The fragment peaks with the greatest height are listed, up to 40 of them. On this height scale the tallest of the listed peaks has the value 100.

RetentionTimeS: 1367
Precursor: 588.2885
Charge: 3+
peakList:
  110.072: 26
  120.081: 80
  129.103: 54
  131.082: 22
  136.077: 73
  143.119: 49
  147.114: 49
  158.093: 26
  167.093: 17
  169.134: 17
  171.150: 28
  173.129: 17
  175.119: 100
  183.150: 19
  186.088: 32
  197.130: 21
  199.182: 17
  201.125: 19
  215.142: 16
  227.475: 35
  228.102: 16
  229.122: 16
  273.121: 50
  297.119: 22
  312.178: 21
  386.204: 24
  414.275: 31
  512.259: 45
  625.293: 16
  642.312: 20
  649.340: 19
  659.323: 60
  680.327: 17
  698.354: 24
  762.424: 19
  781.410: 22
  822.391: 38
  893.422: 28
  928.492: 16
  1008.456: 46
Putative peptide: [Carbamidomethyl]-TNLQQIDAYFAEHR
P(correct): 70%
Other candidates: something else - 30%
Observed mass: 1761.844 Da
Marked peaks: y1 +R (175.12) | y2 +H (312.18) | y4 +AE (512.26) | y5 +F (659.32) | y6 +Y (822.39) | y7 +A (893.42) | y8 +D (1008.46) | b2 +[Carbamidomethyl]-TN (273.12) | b3 +L (386.20) | y1-NH3 (158.09) | y11-H2O^2 (680.33) | a1 (131.08) | H immonium (110.07) | F immonium (120.08) | Y immonium (136.08)

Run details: Cleaved with trypsin. How were the spectra acquired? On Q Exactive HF, using HCD.